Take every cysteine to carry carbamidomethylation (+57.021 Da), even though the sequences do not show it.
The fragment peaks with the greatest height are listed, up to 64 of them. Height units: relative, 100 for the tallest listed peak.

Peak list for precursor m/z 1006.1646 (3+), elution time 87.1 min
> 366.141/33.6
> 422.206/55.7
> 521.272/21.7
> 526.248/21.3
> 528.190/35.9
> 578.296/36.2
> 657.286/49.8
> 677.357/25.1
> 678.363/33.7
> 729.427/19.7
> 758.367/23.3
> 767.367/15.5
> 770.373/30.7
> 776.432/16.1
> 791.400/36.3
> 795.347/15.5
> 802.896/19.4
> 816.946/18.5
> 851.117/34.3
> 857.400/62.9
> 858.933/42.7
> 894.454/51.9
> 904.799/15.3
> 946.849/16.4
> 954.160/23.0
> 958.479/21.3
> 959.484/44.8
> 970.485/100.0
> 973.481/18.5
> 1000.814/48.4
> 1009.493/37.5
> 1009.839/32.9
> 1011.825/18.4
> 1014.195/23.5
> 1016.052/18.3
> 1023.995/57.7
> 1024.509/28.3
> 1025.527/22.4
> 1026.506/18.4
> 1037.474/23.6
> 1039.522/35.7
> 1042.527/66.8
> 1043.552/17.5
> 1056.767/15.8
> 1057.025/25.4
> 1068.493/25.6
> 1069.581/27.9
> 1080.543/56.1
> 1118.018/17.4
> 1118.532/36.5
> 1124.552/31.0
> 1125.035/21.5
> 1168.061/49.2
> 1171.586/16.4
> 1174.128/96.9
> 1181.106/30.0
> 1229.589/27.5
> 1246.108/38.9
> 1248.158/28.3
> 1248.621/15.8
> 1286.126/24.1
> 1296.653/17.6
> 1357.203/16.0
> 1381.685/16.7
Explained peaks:
- 526.248: y4
- 657.286: y5 +M
- 770.373: y6 +I
- 857.400: y7 +S
- 970.485: y8 +I
- 1229.589: y10 +QM
- 791.400: y14^2+
- 1037.474: b8
- 858.933: b15^2+
- 894.454: b16^2+ +A
- 958.479: b17^2+ +Q
- 1023.995: b18^2+ +M
- 1080.543: b19^2+ +I
- 1246.108: b22^2+ +SIM
- 758.367: b13-NH3^2+
- 1171.586: b21-H2O^2+
Best match: TYEYTHNKPISTPALAQMISIMMYGR - 90%
PTMs: none
Molecular formula: C134H210N34O39S3
Theoretical neutral mass: 3015.4657 Da
Precursor mass error: +2.1 ppm
Matched intensity: 33%
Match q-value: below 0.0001
Precursor neutral mass: 3015.472 Da

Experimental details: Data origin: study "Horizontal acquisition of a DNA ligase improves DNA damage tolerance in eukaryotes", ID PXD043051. The biological source of the sample is Adineta vaga. Sample conditions: material: whole animal soluble protein extract. Enzyme: trypsin. Instrument used: timsTOF Pro.